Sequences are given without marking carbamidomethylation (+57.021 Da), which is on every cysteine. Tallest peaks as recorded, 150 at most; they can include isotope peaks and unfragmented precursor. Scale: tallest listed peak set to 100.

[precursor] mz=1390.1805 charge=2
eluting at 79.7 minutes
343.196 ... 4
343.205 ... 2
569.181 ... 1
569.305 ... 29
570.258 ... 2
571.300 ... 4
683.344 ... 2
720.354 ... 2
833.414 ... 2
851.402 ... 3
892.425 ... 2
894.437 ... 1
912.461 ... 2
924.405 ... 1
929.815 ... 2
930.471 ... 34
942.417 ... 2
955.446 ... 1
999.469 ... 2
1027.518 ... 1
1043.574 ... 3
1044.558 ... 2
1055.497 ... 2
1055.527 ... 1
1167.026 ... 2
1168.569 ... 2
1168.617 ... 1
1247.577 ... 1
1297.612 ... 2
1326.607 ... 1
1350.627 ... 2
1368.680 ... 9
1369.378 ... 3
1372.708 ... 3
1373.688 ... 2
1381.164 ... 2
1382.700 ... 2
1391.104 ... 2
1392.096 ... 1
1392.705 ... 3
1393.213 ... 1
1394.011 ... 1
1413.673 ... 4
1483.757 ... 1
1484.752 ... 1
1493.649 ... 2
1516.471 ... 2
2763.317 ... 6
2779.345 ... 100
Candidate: AYLTYAWWLENPNNIPTYPEAPR (90%)
Monoisotopic mass: 2778.3442 Da; Precursor mass error: +0.8 ppm; Neutral mass: 2778.346 Da
What each peak is:
343.205 y(3)
569.305 y(5)
833.414 y(7)
930.471 y(8)
1368.680 y(12)
683.344 b(6)
1055.497 b(8)
1168.569 b(9)
1297.612 b(10)
912.461 y(8)-H2O
851.402 b(7)-H2O
1381.164 parent-H2O++
2779.345 parent

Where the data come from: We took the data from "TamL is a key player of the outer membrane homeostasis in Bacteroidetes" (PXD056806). Sample organism: Flavobacterium johnsoniae. Conditions of this sample: medium: CYE medium. Proteolysis was carried out with trypsin. The instrument used was timsTOF Pro.